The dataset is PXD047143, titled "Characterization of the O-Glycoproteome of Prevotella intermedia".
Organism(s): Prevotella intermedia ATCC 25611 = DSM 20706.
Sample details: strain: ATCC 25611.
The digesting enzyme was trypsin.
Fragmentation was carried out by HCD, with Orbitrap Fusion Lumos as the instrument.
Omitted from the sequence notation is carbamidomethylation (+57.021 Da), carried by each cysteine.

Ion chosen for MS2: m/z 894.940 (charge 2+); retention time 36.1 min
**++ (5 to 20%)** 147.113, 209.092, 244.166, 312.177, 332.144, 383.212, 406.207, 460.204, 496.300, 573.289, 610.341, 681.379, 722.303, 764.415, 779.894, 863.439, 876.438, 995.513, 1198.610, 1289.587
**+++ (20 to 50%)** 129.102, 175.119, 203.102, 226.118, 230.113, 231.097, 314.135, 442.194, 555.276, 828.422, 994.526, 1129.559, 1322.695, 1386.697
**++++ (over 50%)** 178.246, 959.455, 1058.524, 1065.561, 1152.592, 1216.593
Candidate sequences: {"TETAGLSAVMM[Oxidation]ANLAHR": "90%", "TETAGLSAVM[Oxidation]MANLAHR": "5%"}
The peaks do not settle the modification site.
Mods: oxidation on M11; Monoisotopic mass: 1787.8658 Da; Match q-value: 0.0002; Neutral mass: 1787.865 Da; Residues the ladder does not order: T1-E2
Ions assigned (top candidate): 1152.592 -> y11-CH4SO+, 1216.593 -> y11+, 1058.524 -> y9+, 959.455 -> y8+, 1065.561 -> y10-CH4SO+, 1322.695 -> y13-CH4SO+, 1129.559 -> y10+, 231.097 -> b2+, 994.526 -> y9-CH4SO+, 175.119 -> y1+, 442.194 -> b5-H2O+, 230.113 -> TAG internal, 555.276 -> b6-H2O+, 314.135 -> b3-H2O+, 203.102 -> a2+, 828.422 -> y7+, 1386.697 -> y13+, 681.379 -> y6+, 764.415 -> y7-CH4SO+, 383.212 -> y3+, 779.894 -> y15++, 332.144 -> b3+, 312.177 -> y2+, 496.300 -> y4+, 460.204 -> b5+, 573.289 -> b6+, 610.341 -> y5+